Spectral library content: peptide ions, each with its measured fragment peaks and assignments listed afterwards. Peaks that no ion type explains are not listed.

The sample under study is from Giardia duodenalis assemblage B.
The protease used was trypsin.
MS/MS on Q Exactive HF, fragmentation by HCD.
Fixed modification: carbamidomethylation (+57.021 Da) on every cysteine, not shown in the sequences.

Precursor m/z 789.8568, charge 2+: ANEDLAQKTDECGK
129.102|41 (y1-H2O)
130.086|11 (y1-NH3)
147.113|20 (y1)
158.093|8 (a2)
169.061|23 (b2-NH3)
186.087|89 (b2)
186.125|11 (y2-H2O)
200.103|8 (internal AQ)
204.134|51 (y2)
244.093|19 (internal NE)
245.077|9 (internal ED)
298.103|20 (b3-NH3)
315.130|27 (b3)
359.120|22 (internal NED)
364.165|59 (y3)
412.150|8 (b4-H2O)
413.130|25 (b4-NH3)
430.157|61 (b4)
472.205|7 (internal NEDL)
474.220|8 (y8-H2O++)
475.193|19 (y4-H2O)
493.207|39 (y4)
515.250|17 (a5)
518.739|10 (y9++)
526.217|13 (b5-NH3)
543.242|29 (b5)
575.283|25 (y10++)
597.250|14 (b6-NH3)
608.235|31 (y5)
614.284|17 (b6)
632.797|25 (y11++)
688.312|11 (y12-H2O++)
697.317|33 (y12++)
709.280|66 (y6)
742.335|10 (b7)
754.339|13 (y13++)
780.853|17 (precursor-H2O++)
781.344|30 (precursor-NH3++)
819.363|9 (y7-H2O)
837.377|64 (y7)
947.430|13 (y8-H2O)
948.417|36 (y8-NH3)
965.437|42 (y8)
1018.457|11 (y9-H2O)
1036.473|100 (y9)
1086.502|15 (b10)
1149.557|27 (y10)
1215.542|9 (b11)
1264.594|20 (y11)
ID confidence: near certain, 99%

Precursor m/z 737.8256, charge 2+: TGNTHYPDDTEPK
102.055|3 (immonium E)
110.072|10 (immonium H)
129.102|15 (y1-H2O)
130.087|3 (y1-NH3)
147.113|13 (y1)
159.077|4 (b2)
226.155|18 (y2-H2O)
239.114|4 (internal TH)
244.165|100 (y2)
273.123|4 (b3)
301.129|7 (internal HY)
328.115|3 (internal PDD)
355.197|6 (y3-H2O)
356.157|3 (b4-H2O)
373.210|2 (y3)
374.164|4 (b4)
402.178|3 (internal THY)
474.255|18 (y4)
483.231|13 (a5)
493.214|9 (b5-H2O)
511.225|21 (b5)
551.244|6 (y9++)
558.204|8 (internal PDDTE)
589.284|6 (y5)
601.771|2 (y10++)
646.294|14 (a6)
656.279|8 (b6-H2O)
657.266|4 (b6-NH3)
674.289|43 (b6)
687.296|3 (y12++)
728.817|4 (precursor-H2O++)
729.312|6 (precursor-NH3++)
801.361|40 (y7)
886.364|2 (b8)
964.425|23 (y8)
1001.396|8 (b9)
1101.485|7 (y9)
1202.537|2 (y10)
1213.474|5 (b11-H2O)
1231.487|17 (b11)
ID confidence: near certain, 99%

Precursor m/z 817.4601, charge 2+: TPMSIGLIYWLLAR
136.076|13 (immonium Y)
159.092|14 (immonium W)
171.113|23 (a2)
175.119|19 (y1)
199.108|23 (b2)
201.105|10 (internal PM-CO)
229.100|11 (internal PM)
246.156|6 (y2)
298.122|8 (internal PMS-H2O)
312.138|12 (b3-H2O)
316.131|11 (internal PMS)
330.147|10 (b3)
359.241|6 (y3)
389.186|4 (a4)
399.169|32 (b4-H2O)
417.180|24 (b4)
472.324|6 (y4)
486.238|4 (internal PMSIG)
502.270|6 (a5)
512.252|14 (b5-H2O)
530.266|3 (b5)
569.277|5 (b6-H2O)
587.284|4 (b6)
658.407|11 (y5)
672.374|4 (a7)
682.363|4 (b7-H2O)
700.367|4 (b7)
804.434|9 (y6-NH3)
821.466|36 (y6)
934.553|32 (y7)
1047.636|17 (y8)
1104.655|100 (y9)
1217.739|28 (y10)
1304.772|44 (y11)
1435.806|22 (y12)
ID confidence: near certain, 99%